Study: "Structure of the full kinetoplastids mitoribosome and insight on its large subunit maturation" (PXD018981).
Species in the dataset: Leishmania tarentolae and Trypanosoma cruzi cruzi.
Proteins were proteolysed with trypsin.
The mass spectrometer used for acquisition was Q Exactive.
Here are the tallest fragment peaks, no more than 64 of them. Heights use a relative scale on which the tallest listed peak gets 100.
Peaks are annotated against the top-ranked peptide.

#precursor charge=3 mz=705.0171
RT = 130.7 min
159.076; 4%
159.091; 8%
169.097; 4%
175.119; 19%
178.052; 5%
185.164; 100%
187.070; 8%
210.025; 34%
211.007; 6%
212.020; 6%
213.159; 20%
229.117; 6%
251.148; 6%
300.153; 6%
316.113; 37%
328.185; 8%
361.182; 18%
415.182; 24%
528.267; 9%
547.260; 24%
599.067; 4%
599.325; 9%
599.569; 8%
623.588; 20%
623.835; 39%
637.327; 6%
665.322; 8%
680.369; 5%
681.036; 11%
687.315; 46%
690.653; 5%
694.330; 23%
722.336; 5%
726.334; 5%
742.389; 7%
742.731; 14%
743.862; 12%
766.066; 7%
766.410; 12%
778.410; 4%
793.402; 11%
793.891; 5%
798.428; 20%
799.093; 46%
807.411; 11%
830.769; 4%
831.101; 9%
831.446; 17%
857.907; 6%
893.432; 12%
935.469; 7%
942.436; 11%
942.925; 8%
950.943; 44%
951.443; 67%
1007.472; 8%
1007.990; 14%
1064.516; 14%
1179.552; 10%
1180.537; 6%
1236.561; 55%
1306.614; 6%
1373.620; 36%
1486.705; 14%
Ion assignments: y1 = 175.119; y3 = 361.182; y4 = 547.260; y5 = 694.330; y6 = 807.411; y7 = 935.469; y8 = 1064.516; y9 = 1179.552; y10 = 1236.561; y11 = 1373.620; y11(2+) = 687.315; y12 = 1486.705; y12(2+) = 743.862; y13(2+) = 793.402; y14(2+) = 857.907; y15(2+) = 893.432; y16(2+) = 950.943; y17(2+) = 1007.472; b2 = 213.159; b3 = 328.185; b5 = 528.267; b12 = 1306.614; y16-17(2+) = 942.436; a2 = 185.164; DA-28 internal = 159.076; DA internal = 187.070; ID internal = 229.117; LH internal = 251.148; IDA internal = 300.153; DAE internal = 316.113; DAEV internal = 415.182; imm. W = 159.091; y16(2+)+i = 951.443
Sequence: VIDAEVLHGDEQLFWGER
Est. probability: 99%
Modifications: none
Calculated monoisotopic mass: 2112.0276 Da
Error: +0.9 ppm
Explained intensity: 66%
Bonds covered: 16 of 17
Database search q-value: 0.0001
Measured neutral mass: 2112.029 Da